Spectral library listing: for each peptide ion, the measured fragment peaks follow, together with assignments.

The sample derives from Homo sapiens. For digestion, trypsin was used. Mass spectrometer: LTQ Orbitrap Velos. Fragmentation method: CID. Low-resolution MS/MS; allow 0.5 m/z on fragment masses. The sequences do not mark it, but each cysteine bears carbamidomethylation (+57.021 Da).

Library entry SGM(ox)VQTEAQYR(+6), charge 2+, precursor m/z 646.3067
```
    272.1[25]
    292.1[26] = b3
    331.2[22]
    344.3[17] = y2
    357.2[15]
    385.3[22]
    391.2[17] = b4
    402.2[63]
    403.2[15]
    472.3[20] = y3
    501.3[21]
    519.3[12] = b5
    531.3[15]
    543.2[57] = y4
    544.3[20] = y4 isotope
    555.4[13]
    572.3[12]
    573.4[17]
    574.3[27] = y9++
    575.3[14]
    584.0[14]
    585.3[20]
    586.2[13]
    587.8[12]
    593.4[27]
    594.4[29]
    595.5[14]
    596.5[39]
    597.4[19]
    599.4[16]
    602.4[21]
    603.9[15]
    605.2[25]
    606.0[21]
    607.1[15]
    609.3[17]
    610.5[27]
    611.3[52]
    612.3[19]
    613.5[34]
    614.4[55]
    619.4[16]
    620.4[13]
    672.3[38] = y5
    673.2[13] = y5 isotope
    676.4[13]
    718.2[61]
    719.2[43]
    720.2[32]
    727.5[19]
    773.4[100] = y6
    774.4[30] = y6 isotope
    846.3[29]
    847.4[29]
    848.3[23]
    883.3[24]
    884.4[22]
    901.4[54] = y7
    902.3[24] = y7 isotope
    948.3[16] = b9
    960.5[13]
    1000.5[29] = y8
    1001.5[18] = y8 isotope
    1074.3[14]
```
Probability: 99%

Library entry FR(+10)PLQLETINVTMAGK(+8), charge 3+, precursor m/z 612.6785
```
    283.2[10] = y3
    314.0[13]
    327.4[8]
    339.2[8]
    355.1[14]
    356.1[11]
    357.1[19]
    358.1[12]
    383.2[11] = a3 or b6++
    414.2[9] = y4
    447.9[25] = b7++
    481.6[7]
    489.1[11]
    489.9[10]
    498.3[37] = b8++
    513.1[7]
    515.2[42] = y5
    516.2[13] = y5 isotope
    523.3[11]
    524.3[11] = b4
    531.6[24]
    532.2[13]
    539.4[8]
    545.9[53] = b9-H2O++
    546.8[9]
    554.6[23]
    555.3[23] = b9++
    567.1[8]
    579.0[7]
    581.2[11]
    583.6[13]
    584.4[10]
    652.4[39] = b5
    653.3[9] = b5 isotope
    661.5[40] = b11++
    662.4[8]
    680.0[11]
    711.7[23]
    712.6[13]
    716.7[14]
    728.4[100] = y7
    729.4[46] = y7 isotope
    730.5[12]
    740.5[12]
    753.4[16]
    762.1[9] = y14++
    765.5[22] = b6
    766.4[10] = b6 isotope
    768.8[7]
    777.3[12]
    779.1[8]
    786.7[8]
    788.2[37]
    804.3[12]
    812.9[11] = b14++
    814.0[8]
    841.4[17] = y8 or b15++
    842.5[7]
    894.5[16] = b7
    942.5[20] = y9
    943.5[9] = y9 isotope
    977.5[8] = b8-H2O
    995.5[9] = b8
    1054.5[9] = y10-NH3
```
Probability: 99%

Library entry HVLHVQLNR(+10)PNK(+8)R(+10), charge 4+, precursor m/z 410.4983
```
    185.1[13] = y1
    209.2[10] = a2
    230.2[21]
    237.2[10] = b2
    244.4[14] = b4++
    293.9[10] = b5++
    332.3[17]
    333.3[7]
    345.7[10]
    350.2[19] = b3
    357.9[13] = b6++
    360.5[7]
    364.0[11]
    370.3[9]
    373.3[8]
    375.3[14]
    378.3[28]
    379.3[11]
    380.3[8]
    381.4[10]
    382.8[10]
    383.7[9]
    384.4[19]
    385.1[12]
    430.5[23]
    454.0[14]
    454.9[7]
    456.0[8]
    459.3[10]
    460.1[13]
    462.0[12]
    463.3[89] = y7++
    464.4[8]
    465.8[9]
    468.3[28]
    473.7[7]
    478.5[7]
    483.6[7]
    484.8[8]
    485.9[31] = b12+++
    487.2[51] = b4
    488.2[15] = b4 isotope
    489.5[8]
    501.3[14]
    503.9[9]
    508.5[7]
    509.6[16]
    514.3[7] = y4-H2O
    518.1[33]
    518.8[44]
    519.9[9]
    520.8[8]
    527.1[100] = y8++
    527.7[32]
    528.4[8]
    532.3[18] = y4
    558.4[14]
    559.4[11]
    576.6[46] = y9++
    577.2[13]
    579.8[10]
    586.1[7] = b5
    645.6[12] = y10++
    869.4[10]
```
Probability: 99%

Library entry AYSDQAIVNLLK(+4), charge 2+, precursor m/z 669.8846
```
    207.1[13] = a2
    235.2[8] = b2
    264.3[8] = y2
    377.3[14] = y3
    490.3[9]
    491.3[65] = y4
    492.3[15] = y4 isotope
    530.2[8]
    543.6[19]
    544.2[14]
    547.2[9] = b5-H2O
    548.1[9]
    552.5[9]
    565.2[15] = b5
    566.1[9]
    584.3[8]
    586.3[9]
    589.3[20]
    590.3[100] = y5
    591.3[40] = y5 isotope
    596.3[8]
    600.3[8]
    601.2[11]
    602.4[10]
    618.2[26] = b6-H2O
    619.1[13]
    625.5[19]
    633.7[13]
    634.7[79] = y11++
    635.4[9]
    636.2[24] = b6
    637.2[12] = b6 isotope
    638.1[11]
    639.1[16]
    639.9[18]
    643.4[9]
    702.5[17]
    703.4[90] = y6
    704.4[45] = y6 isotope
    731.3[21] = b7-H2O
    732.3[10] = b7-H2O isotope
    749.2[25] = b7
    750.3[8] = b7 isotope
    774.5[94] = y7
    775.5[40] = y7 isotope
    818.6[10]
    820.6[11]
    829.3[8]
    830.3[14] = b8-H2O
    848.3[27] = b8
    849.4[9] = b8 isotope
    885.4[11] = y8-NH3
    901.5[8]
    902.5[32] = y8
    903.6[19] = y8 isotope
    1017.5[20] = y9
    1018.5[20]
    1075.3[15] = b10
    1087.5[11] = y10-NH3
    1103.6[8]
    1104.5[75] = y10
    1105.6[55] = y10 isotope
    1188.5[19] = b11
    1189.5[9] = b11 isotope
```
Probability: 99%